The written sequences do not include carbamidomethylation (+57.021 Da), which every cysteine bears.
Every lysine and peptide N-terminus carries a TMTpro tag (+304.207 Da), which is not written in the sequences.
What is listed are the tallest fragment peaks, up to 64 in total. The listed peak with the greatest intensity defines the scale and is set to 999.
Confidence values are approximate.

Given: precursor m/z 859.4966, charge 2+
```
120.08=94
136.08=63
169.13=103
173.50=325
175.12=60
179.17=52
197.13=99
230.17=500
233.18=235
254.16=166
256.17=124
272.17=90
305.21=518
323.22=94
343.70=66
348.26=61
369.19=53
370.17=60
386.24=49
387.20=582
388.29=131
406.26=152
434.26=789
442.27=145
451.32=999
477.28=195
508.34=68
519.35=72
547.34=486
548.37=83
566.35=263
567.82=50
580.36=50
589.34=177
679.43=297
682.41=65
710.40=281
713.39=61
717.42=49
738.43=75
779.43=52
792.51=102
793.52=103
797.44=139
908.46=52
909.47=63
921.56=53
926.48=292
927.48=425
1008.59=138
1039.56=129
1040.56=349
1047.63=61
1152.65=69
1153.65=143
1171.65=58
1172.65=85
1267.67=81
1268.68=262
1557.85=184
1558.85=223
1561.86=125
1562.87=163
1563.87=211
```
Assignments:
* 451.32 = y1 +K
* 566.35 = y2 +D
* 679.43 = y3 +L
* 792.51 = y4 +I
* 921.56 = y5 +E
* 1008.59 = y6 +S
* 1171.65 = y7 +Y
* 434.26 = b1 +E
* 547.34 = b2 +L
* 710.40 = b3 +Y
* 797.44 = b4 +S
* 926.48 = b5 +E
* 1039.56 = b6 +I
* 1152.65 = b7 +L
* 1267.67 = b8 +D
* 1153.65 = y7-H2O
* 779.43 = b4-H2O
* 908.46 = b5-H2O
* 406.26 = a1
* 519.35 = a2
* 682.41 = a3
* 136.08 = imm(Y)
* 305.21 = whole tag
* 793.52 = y4 isotope
Interpretation: ELYSEILDK
Match probability: 99%
Other contenders: -
PTMs: only the fixed ones
Theoretical neutral mass: 1716.9795 Da
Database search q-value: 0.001
Source protein: Large ribosomal subunit protein bL28m (Mrpl28, A0A8I6AFT9)
Position in protein: 113-121
Measured neutral mass: 1716.979 Da

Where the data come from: This sample is of Rattus norvegicus origin. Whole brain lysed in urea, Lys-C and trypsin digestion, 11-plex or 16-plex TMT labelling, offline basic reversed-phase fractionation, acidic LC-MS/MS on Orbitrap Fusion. Sample details: material: whole brain. Proteins were proteolysed with trypsin. The fragmentation method was HCD, and the measurements were made on Orbitrap Fusion.